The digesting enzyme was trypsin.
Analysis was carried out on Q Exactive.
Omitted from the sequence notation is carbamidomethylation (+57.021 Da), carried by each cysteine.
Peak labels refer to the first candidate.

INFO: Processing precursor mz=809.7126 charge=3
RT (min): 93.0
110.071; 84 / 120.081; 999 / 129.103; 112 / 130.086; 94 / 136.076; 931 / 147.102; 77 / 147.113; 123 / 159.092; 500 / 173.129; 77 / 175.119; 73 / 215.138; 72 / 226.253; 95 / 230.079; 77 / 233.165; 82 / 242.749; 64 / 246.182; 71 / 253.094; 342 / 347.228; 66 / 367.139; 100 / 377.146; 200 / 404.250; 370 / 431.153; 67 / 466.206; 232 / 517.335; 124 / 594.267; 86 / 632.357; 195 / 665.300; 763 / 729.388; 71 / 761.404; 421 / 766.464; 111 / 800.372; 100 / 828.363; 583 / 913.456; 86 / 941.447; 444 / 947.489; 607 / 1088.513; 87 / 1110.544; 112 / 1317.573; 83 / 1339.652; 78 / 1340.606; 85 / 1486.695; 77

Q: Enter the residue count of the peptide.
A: 20 residues in total.

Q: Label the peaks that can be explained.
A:
  147.113 y1
  246.182 y2
  347.228 y3
  404.250 y4
  517.335 y5
  632.357 y6
  761.404 y7
  947.489 y8
  1110.544 y9
  1486.695 y12
  253.094 b2
  367.139 b3
  466.206 b4
  594.267 b5
  665.300 b6
  828.363 b7
  941.447 b8
  1088.513 b9
  1317.573 b11
  129.103 y1-H2O
  130.086 y1-NH3
  800.372 a7
  913.456 a8
  230.079 int(ND)
  377.146 int(FND)
  431.153 int(WED)
  110.071 imm. H
  120.081 imm. F
  136.076 imm. Y
  159.092 imm. W

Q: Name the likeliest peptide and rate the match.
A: DHNVQAYLFNDYWEDIGTVK [confident]

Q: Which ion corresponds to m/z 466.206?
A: The ion observed at m/z 466.206 is b4. It represents the first 4 residues (DHNV), charge 1+.

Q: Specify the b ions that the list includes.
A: b2, b3, b4, b5, b6, b7, b8, b9 and b11.